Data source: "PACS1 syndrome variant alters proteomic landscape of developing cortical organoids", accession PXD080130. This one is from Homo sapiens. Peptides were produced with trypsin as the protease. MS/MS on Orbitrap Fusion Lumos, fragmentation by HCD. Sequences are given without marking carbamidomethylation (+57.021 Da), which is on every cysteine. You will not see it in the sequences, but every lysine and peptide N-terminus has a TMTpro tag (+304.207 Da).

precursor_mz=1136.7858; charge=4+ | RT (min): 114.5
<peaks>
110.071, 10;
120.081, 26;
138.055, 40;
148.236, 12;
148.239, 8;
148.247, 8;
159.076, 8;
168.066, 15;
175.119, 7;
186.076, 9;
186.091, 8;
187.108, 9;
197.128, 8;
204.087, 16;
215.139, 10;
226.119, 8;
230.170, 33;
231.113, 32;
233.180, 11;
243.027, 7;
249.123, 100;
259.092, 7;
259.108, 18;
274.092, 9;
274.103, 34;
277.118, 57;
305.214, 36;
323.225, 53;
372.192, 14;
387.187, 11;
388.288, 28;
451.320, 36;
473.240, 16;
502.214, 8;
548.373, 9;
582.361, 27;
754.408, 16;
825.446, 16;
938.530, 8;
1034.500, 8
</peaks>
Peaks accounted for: 451.320 -> y1 +K, 582.361 -> y2 +M, 754.408 -> y4 +GD, 825.446 -> y5 +A, 938.530 -> y6 +L, 110.071 -> immonium H, 120.081 -> immonium F, 305.214 -> intact tag
ID: EFIT(+79.97)GDVEPTDAESEWHSENEEEEKLAGDMK
Match confidence: 0.45
Neutral mass: 4543.114 Da